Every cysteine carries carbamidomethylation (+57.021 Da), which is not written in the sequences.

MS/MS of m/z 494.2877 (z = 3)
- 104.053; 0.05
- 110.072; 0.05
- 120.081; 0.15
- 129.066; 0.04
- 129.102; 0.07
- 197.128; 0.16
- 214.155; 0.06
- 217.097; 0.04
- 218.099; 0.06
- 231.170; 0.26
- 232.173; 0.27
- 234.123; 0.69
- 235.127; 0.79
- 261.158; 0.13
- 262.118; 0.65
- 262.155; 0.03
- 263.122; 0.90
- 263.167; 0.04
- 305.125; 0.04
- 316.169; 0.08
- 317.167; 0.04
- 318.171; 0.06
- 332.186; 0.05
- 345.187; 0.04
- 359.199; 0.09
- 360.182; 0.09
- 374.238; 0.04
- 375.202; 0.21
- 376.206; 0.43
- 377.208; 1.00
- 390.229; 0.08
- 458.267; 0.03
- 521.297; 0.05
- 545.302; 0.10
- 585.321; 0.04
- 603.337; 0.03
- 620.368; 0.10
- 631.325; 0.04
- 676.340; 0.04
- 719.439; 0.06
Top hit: unassigned
Neutral mass: 1479.841 Da

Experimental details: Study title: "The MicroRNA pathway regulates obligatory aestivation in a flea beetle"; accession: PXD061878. The sample was sourced from Psylliodes chrysocephalus. The sample: material: whole body, adult females (pool of 4). Digestion of the proteins employed trypsin. Instrument: Q Exactive, HCD.